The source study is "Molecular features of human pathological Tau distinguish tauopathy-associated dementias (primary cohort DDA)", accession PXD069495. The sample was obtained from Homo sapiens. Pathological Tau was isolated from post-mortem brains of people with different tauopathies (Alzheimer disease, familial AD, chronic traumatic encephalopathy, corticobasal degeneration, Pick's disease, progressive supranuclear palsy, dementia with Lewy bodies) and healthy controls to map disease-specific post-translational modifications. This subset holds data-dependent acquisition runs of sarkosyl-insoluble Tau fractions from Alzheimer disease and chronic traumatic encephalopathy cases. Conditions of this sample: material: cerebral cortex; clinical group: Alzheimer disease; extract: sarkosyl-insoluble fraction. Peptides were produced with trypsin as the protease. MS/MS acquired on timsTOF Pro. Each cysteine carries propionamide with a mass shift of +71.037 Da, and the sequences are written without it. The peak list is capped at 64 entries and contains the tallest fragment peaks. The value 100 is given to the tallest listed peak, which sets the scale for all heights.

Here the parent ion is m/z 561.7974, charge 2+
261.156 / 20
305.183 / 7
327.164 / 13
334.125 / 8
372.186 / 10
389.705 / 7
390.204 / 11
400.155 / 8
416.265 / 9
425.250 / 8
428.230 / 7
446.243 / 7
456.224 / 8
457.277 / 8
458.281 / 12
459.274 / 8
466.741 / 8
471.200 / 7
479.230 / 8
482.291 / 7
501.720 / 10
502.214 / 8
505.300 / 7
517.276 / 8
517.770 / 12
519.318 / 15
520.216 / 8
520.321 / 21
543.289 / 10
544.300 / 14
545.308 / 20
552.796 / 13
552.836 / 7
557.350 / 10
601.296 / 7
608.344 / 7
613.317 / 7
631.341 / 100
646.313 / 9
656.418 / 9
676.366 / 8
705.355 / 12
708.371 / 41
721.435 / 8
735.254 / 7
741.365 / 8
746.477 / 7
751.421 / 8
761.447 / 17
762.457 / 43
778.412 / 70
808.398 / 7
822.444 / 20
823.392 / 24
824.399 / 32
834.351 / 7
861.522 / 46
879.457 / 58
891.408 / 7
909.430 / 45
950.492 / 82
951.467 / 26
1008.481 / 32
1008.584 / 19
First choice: ATATFAGIENK
Reliability: 99%
Calculated monoisotopic mass: 1121.5717 Da | Mass error: +7.6 ppm | Intensity explained: 37% | Bonds covered: 6 of 10 | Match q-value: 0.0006 | Protein match: Electrogenic aspartate/glutamate antiporter SLC25A12, mitochondrial (SLC25A12, O75746) | Residues: 642-652 | Specificity: one end was not made by the enzyme
Fragment assignments: 261.156 -> y2, 327.164 -> b4-H2O, 372.186 -> y3-H2O, 389.705 -> y7 2+, 390.204 -> y3, 466.741 -> y9-H2O 2+, 517.276 -> y10-H2O 2+, 517.770 -> y10-NH3 2+, 552.796 -> precursor-H2O 2+, 631.341 -> y6, 778.412 -> y7, 879.457 -> y8, 950.492 -> y9